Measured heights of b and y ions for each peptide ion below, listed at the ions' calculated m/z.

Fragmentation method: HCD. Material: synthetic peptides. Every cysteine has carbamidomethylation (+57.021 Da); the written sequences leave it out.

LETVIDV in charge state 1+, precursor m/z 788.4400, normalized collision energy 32
118.086 20 y1
233.113 120 y2
243.134 529 b2
344.182 999 b3
346.197 150 y3
443.250 400 b4
556.334 50 b5
671.361 50 b6

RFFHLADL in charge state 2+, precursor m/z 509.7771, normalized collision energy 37
132.102 90 y1
247.129 70 y2
294.656 500 b4^2
304.177 40 b2
351.198 90 b5^2
386.716 40 b6^2
444.230 100 b7^2
451.245 440 b3
588.304 999 b4
701.388 50 b5
772.425 20 b6
887.452 50 b7

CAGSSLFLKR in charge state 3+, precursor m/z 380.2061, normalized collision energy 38
175.119 799 y1
232.075 110 b2
282.187 130 y4^2
289.096 140 b3
303.214 320 y2
338.729 70 y5^2
376.129 20 b4
382.245 70 y6^2
416.298 609 y3
425.761 30 y7^2
454.272 10 y8^2
463.161 10 b5
563.366 999 y4
676.450 230 y5
763.482 190 y6
850.515 40 y7
907.536 40 y8

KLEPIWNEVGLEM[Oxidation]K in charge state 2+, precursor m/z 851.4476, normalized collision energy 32
147.113 133 y1
242.186 211 b2
294.148 466 y2
371.229 999 b3
423.191 144 y3
468.282 22 b4
505.769 22 b8^2
536.275 89 y4
561.268 11 y9^2
581.366 200 b5
583.814 55 b10^2
593.296 500 y5
666.337 144 y11^2
692.365 233 y6
704.877 22 b12^2
730.858 33 y12^2
767.445 144 b6
778.395 22 b13^2
821.407 133 y7
881.488 89 b7
935.450 289 y8
1010.531 178 b8
1109.599 155 b9
1121.530 389 y9
1166.620 155 b10
1234.614 78 y10
1279.704 122 b11
1331.666 733 y11
1408.747 189 b12
1460.709 133 y12
1573.793 78 y13

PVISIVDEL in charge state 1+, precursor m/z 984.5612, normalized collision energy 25
197.128 90 b2
310.213 180 b3
397.245 190 b4
510.329 500 b5
609.397 999 b6
675.356 160 y6
724.424 589 b7
788.440 80 y7
853.467 899 b8

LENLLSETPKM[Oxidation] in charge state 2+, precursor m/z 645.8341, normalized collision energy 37
166.053 110 y1
243.134 490 b2
294.148 190 y2
357.177 659 b3
391.201 999 y3
470.261 110 b4
492.249 190 y4
621.291 40 y5
708.323 280 y6
821.407 190 y7
934.491 30 y8
1048.534 50 y9